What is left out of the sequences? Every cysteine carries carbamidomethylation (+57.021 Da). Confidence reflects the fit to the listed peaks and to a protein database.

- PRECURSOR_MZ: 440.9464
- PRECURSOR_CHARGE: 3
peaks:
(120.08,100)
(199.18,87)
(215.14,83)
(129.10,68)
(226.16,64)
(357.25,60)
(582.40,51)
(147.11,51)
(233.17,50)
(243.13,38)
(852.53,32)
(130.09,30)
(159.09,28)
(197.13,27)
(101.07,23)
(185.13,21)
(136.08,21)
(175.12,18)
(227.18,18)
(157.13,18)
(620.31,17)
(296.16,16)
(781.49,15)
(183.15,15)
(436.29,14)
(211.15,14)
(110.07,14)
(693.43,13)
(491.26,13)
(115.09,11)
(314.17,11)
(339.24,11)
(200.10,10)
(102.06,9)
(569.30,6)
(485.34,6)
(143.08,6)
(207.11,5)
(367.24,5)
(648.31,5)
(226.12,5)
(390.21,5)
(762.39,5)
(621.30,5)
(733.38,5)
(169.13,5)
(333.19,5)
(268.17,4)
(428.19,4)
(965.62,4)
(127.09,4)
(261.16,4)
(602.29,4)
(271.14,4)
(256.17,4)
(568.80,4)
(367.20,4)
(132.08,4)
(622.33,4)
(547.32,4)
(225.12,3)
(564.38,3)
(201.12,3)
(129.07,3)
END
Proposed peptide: LLELAAQPKPIK [99%]
Modifications: none
Chemical formula: C62H109N15O16
Intensity explained: 44%
From protein: DUF2423 domain-containing protein (NCU06214, Q7SBA9)
Neutral mass: 1319.817 Da
Assignments:
* 199.18 = a2
* 129.10 = y1-H2O
* 357.25 = y3
* 582.40 = y5
* 147.11 = y1
* 852.53 = y8
* 130.09 = y1-NH3
* 101.07 = imm Q
* 227.18 = b2
* 296.16 = internal-ELA-H2O
* 781.49 = y7
* 436.29 = internal-PKPI
* 693.43 = y6-NH3
* 314.17 = internal-ELA
* 339.24 = y3-H2O
* 102.06 = imm E
* 485.34 = y4
* 965.62 = y9
* 271.14 = internal-AAQ
* 256.17 = internal-LAA

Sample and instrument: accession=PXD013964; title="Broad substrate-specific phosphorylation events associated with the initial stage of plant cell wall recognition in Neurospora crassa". Sample origin: Neurospora crassa. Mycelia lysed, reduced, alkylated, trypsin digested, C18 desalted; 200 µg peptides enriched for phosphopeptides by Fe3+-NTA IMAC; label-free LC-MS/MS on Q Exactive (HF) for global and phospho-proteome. The sample: strain: FGSC 2489; genotype: wild type; medium: Vogel's salts, pre-grown on 2% sucrose; treatment: D-xylose; dose: 2 mM; time: 2 minute. The peptides result from digestion with trypsin.